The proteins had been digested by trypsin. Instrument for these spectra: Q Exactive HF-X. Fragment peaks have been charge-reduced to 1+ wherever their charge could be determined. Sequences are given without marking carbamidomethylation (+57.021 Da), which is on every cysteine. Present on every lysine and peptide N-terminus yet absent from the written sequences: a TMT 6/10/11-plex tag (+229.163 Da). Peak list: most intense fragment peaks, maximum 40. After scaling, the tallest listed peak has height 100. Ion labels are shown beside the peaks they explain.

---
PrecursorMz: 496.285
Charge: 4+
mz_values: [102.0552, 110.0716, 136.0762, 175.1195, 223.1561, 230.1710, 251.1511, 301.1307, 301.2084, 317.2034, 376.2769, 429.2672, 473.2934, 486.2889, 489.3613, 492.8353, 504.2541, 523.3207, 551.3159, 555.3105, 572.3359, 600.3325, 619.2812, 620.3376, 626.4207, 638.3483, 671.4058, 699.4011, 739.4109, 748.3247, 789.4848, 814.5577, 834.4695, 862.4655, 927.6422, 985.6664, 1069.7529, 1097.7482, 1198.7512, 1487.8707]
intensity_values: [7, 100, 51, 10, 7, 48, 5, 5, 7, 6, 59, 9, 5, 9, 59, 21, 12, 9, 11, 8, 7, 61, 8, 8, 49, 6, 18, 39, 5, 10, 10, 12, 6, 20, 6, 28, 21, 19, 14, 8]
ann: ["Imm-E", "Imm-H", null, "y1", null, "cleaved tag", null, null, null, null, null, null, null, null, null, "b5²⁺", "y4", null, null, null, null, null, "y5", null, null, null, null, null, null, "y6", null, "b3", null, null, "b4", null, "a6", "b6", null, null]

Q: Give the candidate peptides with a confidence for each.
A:
  NIKLGIHEDSQNR - 0.99

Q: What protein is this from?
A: Heat shock protein HSP 90-alpha (HSP90AA1, P07900), residues 444 to 456.

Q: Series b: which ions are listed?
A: b3, b4, b5 and b6.